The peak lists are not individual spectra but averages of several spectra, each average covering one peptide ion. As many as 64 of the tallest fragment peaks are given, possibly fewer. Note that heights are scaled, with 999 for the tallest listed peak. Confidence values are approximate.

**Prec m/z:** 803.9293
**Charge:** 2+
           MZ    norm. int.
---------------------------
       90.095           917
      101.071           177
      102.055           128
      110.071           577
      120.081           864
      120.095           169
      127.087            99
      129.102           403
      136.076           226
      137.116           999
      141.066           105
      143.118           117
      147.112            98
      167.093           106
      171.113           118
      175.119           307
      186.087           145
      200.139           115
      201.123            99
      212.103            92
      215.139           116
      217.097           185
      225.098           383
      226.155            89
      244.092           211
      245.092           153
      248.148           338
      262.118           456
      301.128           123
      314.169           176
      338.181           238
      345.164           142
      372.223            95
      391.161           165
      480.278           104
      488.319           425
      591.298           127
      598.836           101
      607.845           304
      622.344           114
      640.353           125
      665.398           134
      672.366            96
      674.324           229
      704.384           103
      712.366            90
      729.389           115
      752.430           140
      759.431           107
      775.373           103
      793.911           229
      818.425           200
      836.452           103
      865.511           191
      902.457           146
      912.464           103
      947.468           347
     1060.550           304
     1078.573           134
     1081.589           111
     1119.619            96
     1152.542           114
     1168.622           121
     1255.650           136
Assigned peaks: y6 (665.398), y7 +S (752.430), y8 +L (865.511), y10 +TD (1081.589), y11 +S (1168.622), y12 +S (1255.650), imm Q (101.071)
Rank 1: K(+8.01)GSASSTDLSPQAIAR(+10.01) [high, 90%]
Modified residues: a heavy SILAC label on K1 and a heavy SILAC label on R16
Molecular formula: C53[13C]12H113N15[15N]6O25
Theoretical neutral mass: 1605.8441 Da
Explained intensity: 7%
Backbone bonds with an ion: 6 of 15
Order not fixed by the main ion series: K1-A4, T7-D8, P11-R16

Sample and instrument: The sample material stems from Escherichia coli. The fragments were produced by HCD.